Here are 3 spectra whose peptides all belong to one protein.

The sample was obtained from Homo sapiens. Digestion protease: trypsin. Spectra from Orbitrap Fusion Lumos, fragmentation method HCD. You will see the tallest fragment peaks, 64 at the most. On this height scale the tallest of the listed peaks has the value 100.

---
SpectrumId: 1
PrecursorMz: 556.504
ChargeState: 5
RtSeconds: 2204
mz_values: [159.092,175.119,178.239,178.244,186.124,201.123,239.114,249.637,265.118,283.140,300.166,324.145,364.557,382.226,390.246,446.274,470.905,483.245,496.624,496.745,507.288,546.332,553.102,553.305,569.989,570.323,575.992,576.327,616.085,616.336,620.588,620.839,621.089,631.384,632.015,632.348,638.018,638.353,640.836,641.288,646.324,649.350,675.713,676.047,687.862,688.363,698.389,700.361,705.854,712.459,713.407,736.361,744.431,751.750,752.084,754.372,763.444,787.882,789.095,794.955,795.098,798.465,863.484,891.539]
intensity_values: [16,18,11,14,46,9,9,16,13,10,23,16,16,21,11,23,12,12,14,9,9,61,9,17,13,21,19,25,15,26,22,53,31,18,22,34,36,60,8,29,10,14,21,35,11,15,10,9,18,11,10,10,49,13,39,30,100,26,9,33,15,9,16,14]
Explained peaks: 159.092 [Imm-W], 175.119 [y1], 186.124 [b2], 201.123 [internal IS], 239.114 [internal HT], 283.140 [b3-NH3], 300.166 [b3], 324.145 [internal WH], 364.557 [y9^3], 382.226 [y6^2], 390.246 [y3], 446.274 [y7^2], 496.624 [y13^3], 546.332 [y9^2], 553.102 [precursor-NH3^5], 553.305 [y4], 575.992 [y15^3], 576.327 [y15^3+i], 631.384 [y11^2], 638.018 [y16^3], 638.353 [y16^3+i], 641.288 [b6], 646.324 [b11^2], 675.713 [y17^3], 676.047 [y17^3+i], 713.407 [y18^3], 736.361 [b7-H2O], 744.431 [y13^2], 751.750 [y19^3], 754.372 [b7], 763.444 [y6], 787.882 [b14^2], 794.955 [y14^2], 863.484 [y15^2], 891.539 [y7]
Ranking:
  GKNPEDLIWHTPEGISIKPLYSKR | high

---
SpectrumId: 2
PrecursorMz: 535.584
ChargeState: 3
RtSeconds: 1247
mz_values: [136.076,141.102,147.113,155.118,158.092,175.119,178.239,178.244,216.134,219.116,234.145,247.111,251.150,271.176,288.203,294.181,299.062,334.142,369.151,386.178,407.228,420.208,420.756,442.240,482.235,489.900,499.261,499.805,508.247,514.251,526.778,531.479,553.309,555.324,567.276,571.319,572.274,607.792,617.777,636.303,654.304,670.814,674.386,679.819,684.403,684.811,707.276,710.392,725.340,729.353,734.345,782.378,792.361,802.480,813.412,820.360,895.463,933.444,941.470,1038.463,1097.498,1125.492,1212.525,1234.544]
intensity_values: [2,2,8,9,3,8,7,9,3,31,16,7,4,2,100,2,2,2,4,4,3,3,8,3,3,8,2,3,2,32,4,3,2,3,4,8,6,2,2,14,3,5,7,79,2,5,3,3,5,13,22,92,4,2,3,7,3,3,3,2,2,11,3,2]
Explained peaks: 136.076 [Imm-Y], 147.113 [y1], 216.134 [y2-H2O], 219.116 [a2], 234.145 [y2], 247.111 [b2], 334.142 [b3], 420.208 [y4], 514.251 [precursor-CH4SO^3], 567.276 [y5], 572.274 [y9^2], 607.792 [y10^2], 636.303 [y11^2], 670.814 [y12-H2O^2], 679.819 [y12^2], 729.353 [y13^2], 1038.463 [b9]
Ranking:
  M[+15.9949]VSGAYRQEFGESK | high

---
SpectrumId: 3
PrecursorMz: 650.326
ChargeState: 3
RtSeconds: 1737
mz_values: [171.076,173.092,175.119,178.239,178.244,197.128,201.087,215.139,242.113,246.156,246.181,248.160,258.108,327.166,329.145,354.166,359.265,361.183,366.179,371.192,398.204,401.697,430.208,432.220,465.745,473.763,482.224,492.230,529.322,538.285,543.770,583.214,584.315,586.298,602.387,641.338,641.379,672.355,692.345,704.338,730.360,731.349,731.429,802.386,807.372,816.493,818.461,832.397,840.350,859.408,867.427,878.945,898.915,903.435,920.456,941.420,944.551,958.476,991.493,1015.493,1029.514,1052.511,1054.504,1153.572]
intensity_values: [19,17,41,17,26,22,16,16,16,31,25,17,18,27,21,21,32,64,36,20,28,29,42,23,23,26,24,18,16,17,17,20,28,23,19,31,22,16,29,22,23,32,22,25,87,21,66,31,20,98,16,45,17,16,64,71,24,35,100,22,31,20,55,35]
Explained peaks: 173.092 [y3-H2O^2], 248.160 [y2], 329.145 [internal GDVG], 366.179 [b7^2], 401.697 [b8^2], 430.208 [b9^2], 492.230 [y4], 584.315 [b6], 692.345 [y6], 731.349 [b7], 802.386 [b8], 807.372 [y7], 859.408 [b9], 903.435 [y8-NH3], 920.456 [y8], 958.476 [b10], 991.493 [y9], 1029.514 [b11]
Ranking:
  VRGDVGM[+15.9949]AGVAIDTVEDTK | high

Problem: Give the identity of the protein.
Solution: Methylmalonyl-CoA mutase, mitochondrial (MMUT, P22033).

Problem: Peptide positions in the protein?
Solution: GKNPEDLIWHTPEGISIKPLYSKR (53-76), VRGDVGMAGVAIDTVEDTK (153-171), MVSGAYRQEFGESK (582-595).

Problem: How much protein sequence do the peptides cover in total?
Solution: 57 of its 750 residues (8%).